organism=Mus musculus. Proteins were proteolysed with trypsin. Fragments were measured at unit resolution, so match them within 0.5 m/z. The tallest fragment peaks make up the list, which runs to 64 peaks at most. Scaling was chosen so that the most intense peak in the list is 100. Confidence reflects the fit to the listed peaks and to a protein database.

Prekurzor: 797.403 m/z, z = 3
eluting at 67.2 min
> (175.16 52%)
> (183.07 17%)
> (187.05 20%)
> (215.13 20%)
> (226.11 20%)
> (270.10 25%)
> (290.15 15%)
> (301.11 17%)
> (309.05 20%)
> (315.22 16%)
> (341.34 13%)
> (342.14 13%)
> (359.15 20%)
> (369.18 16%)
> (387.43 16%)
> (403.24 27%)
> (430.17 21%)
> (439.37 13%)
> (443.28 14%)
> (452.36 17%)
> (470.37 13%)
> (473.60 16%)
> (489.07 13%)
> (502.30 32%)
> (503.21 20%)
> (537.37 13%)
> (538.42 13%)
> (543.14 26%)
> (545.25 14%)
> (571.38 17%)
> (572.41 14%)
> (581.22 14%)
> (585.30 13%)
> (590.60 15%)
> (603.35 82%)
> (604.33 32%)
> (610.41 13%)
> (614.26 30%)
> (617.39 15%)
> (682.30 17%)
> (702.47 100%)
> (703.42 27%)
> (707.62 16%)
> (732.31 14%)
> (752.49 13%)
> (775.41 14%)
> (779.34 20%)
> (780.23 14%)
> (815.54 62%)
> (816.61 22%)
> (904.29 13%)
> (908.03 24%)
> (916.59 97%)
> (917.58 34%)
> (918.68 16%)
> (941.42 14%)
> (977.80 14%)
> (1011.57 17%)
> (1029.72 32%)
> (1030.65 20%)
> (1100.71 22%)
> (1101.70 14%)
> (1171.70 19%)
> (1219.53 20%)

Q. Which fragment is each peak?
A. {"175.16": "y(1)", "290.15": "y(2)", "403.24": "y(3)", "502.30": "y(4)", "603.35": "y(5)", "702.47": "y(6)", "815.54": "y(7)", "916.59": "y(8)", "1029.72": "y(9)", "1100.71": "y(10)", "1171.70": "y(11)", "617.39": "b(6)", "732.31": "b(7)", "1219.53": "b(11)", "610.41": "b(11)^2", "470.37": "b(5)-H2O", "779.34": "b(15)-H2O^2", "604.33": "y(5) isotope", "703.42": "y(6) isotope", "816.61": "y(7) isotope", "917.58": "y(8) isotope", "1030.65": "y(9) isotope", "1101.70": "y(10) isotope"}

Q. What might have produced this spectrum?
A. LSSVTEDEDQDAALTIVTVLDR
Match probability: 0.99

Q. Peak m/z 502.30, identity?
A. The identity of the m/z 502.30 peak is y(4): the last 4 residues (VLDR), charge 1+.

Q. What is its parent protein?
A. Caveolae-associated protein 4 (Cavin4, A2AMM0), residues 18 to 39.